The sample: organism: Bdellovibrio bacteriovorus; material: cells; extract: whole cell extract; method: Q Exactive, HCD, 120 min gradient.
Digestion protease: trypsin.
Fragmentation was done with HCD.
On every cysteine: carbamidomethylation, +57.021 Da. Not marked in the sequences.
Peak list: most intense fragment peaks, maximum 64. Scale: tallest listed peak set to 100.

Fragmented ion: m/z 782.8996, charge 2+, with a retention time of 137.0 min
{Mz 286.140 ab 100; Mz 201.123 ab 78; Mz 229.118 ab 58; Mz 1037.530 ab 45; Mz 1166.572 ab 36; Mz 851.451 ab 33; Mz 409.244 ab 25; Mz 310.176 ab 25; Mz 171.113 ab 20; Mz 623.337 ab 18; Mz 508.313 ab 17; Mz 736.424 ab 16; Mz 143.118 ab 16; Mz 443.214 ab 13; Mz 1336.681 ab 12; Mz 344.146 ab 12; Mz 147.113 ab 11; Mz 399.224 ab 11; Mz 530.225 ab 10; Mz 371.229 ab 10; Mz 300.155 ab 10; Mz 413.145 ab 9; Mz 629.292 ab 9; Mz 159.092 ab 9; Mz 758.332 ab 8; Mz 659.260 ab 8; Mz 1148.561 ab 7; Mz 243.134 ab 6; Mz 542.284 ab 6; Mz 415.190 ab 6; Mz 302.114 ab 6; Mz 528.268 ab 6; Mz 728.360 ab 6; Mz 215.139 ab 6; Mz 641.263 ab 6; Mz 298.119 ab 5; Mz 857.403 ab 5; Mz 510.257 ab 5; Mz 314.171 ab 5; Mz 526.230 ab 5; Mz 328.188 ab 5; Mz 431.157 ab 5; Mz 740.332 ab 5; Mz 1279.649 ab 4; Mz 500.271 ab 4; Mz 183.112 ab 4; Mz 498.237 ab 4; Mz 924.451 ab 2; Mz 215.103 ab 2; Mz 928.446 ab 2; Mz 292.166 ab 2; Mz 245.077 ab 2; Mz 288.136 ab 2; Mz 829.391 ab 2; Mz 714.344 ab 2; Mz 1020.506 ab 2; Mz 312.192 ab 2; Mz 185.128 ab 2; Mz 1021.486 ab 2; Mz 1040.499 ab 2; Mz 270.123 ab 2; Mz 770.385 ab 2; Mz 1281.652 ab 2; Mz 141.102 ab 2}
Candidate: DLGLEWDIDVVYK (99%)
Modified residues: none; Elemental formula: C73H109N15O23; Mass error: +1.6 ppm; From protein: Alginate export domain-containing protein (B9G79_02685, A0A1Z3N565); Location: 417-429; Protein's organism: Bdellovibrio bacteriovorus; Neutral mass: 1563.785 Da; Order not shown by the fragments: D1-L2
Fragment matches:
286.140  b3
201.123  a2
229.118  b2
1037.530  y8
1166.572  y9
851.451  y7
409.244  y3
310.176  y2
171.113  int LG
623.337  y5
508.313  y4
736.424  y6
143.118  int LG-CO
443.214  int DIDV
1336.681  y11
344.146  int DID
147.113  y1
399.224  b4
530.225  int WDID
371.229  a4
300.155  int GLE
413.145  int EWD-H2O
159.092  Imm-W
1148.561  y9-H2O
243.134  int LE
302.114  int WD
528.268  b5
215.139  int LE-CO
510.257  b5-H2O
314.171  int DVV
328.188  int IDV
431.157  int EWD
1279.649  y10
500.271  a5
924.451  b8-H2O
215.103  int DV
292.166  y2-H2O
714.344  b6
1020.506  y8-NH3